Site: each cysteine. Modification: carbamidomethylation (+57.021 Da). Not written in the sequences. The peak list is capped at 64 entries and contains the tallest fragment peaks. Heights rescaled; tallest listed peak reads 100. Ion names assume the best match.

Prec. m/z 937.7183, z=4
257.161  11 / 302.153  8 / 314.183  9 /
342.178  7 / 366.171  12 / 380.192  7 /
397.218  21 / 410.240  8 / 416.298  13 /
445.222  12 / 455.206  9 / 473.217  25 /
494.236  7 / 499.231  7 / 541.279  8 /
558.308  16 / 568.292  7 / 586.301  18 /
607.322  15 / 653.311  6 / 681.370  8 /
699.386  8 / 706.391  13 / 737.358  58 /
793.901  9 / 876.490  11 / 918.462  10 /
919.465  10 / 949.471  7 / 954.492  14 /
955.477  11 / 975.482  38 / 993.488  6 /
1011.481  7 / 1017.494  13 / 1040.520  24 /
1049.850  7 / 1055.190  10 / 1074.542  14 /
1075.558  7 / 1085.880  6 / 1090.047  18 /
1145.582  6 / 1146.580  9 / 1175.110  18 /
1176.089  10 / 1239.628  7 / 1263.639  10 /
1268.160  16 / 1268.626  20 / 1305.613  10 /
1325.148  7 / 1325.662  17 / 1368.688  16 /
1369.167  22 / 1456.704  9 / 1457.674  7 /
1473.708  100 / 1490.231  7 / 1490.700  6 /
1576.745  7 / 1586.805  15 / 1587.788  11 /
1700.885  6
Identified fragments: y4-H2O(2+) = 257.161, internal GMI = 302.153, a5 = 314.183, b5 = 342.178, y3 = 416.298, a6 = 445.222, b6-H2O = 455.206, b6 = 473.217, internal PACAV = 499.231, a7 = 558.308, b7-H2O = 568.292, b7 = 586.301, y12(2+) = 653.311, b8-H2O = 681.370, b8 = 699.386, y14(2+) = 737.358, y15(2+) = 793.901, y8 = 918.462, y8 iso1 = 919.465, y18(2+) = 954.492, y29(3+) = 955.477, y9 = 975.482, y30(3+) = 993.488, y20(2+) = 1040.520, y10 = 1074.542, y21(2+) = 1090.047, y11 = 1145.582, y22(2+) = 1146.580, y23(2+) = 1175.110, y24(2+) = 1239.628, y25(2+) = 1268.160, y12 = 1305.613, y26(2+) = 1325.148, y27(2+) = 1368.688, b17 = 1456.704, y14 = 1473.708, y15 = 1586.805
Putative peptide: AGGVGMILANGASNGEGLVGDAHLIPACAVGSNEGDRIK
Match probability: 99%
Formula: C156H259N49O54S2
Precursor error: -0.7 ppm
Share of listed intensity explained: 68%
Cleavages seen: 23 of 38
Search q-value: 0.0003
Stretches of unproven order: A1-G5, G11-A12, G20-D21, A22-L24, P26-A27, S32-D36, R37-K39

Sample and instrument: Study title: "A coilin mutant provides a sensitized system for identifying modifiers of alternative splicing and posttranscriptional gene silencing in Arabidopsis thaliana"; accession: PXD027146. The sample is from Arabidopsis thaliana. Conditions of this sample: strain: Col-0; material: seedlings; time: 2 weeks old. Peptides were generated by digestion with trypsin. Measured on Q Exactive (HCD).